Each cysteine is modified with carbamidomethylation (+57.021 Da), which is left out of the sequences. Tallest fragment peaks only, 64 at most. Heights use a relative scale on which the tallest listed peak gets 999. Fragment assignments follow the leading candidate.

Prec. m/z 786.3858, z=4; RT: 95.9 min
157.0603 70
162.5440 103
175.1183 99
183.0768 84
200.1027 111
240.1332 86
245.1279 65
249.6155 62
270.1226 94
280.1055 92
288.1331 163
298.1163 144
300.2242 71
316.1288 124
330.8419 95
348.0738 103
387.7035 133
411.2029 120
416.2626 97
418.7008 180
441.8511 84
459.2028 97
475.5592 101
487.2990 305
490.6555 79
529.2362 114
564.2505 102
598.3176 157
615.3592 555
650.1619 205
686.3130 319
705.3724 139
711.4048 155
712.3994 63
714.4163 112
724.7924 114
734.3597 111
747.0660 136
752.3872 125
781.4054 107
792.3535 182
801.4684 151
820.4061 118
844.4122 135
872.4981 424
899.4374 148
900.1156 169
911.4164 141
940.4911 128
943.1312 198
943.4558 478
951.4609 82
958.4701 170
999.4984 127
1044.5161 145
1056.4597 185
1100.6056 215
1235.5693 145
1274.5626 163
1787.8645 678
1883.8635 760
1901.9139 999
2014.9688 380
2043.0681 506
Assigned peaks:
| m/z | ion |
|---|---|
| 1901.9139 | y17 |
| 1787.8645 | y16 |
| 615.3592 | y5 |
| 872.4981 | y8 |
| 2014.9688 | y18 |
| 487.2990 | y4 |
| 1100.6056 | y10 |
| 943.1312 | y25 3+ |
| 288.1331 | a2 |
| 801.4684 | y7 |
| 298.1163 | b2-H2O |
| 911.4164 | b7-H2O |
| 999.4984 | y18-NH3 2+ |
| 316.1288 | b2 |
| 411.2029 | b3-H2O |
| 714.4163 | y6 |
| 200.1027 | int. QA |
| 175.1183 | y1 |
| 416.2626 | y3 |
| 951.4609 | y17 2+ |
Call: EWIEEKNQALNTDNYGHDLASVQALQR (prob. 90%)
Modifications: none; Precursor error: +0.8 ppm; Precursor neutral mass: 3141.514 Da

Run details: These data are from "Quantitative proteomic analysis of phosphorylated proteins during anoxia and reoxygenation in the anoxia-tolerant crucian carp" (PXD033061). Source organism: Carassius carassius. The sample: material: brain; extract: phosphopeptides (TiO2 enrichment). The digestion used trypsin. Acquisition was done on Q Exactive.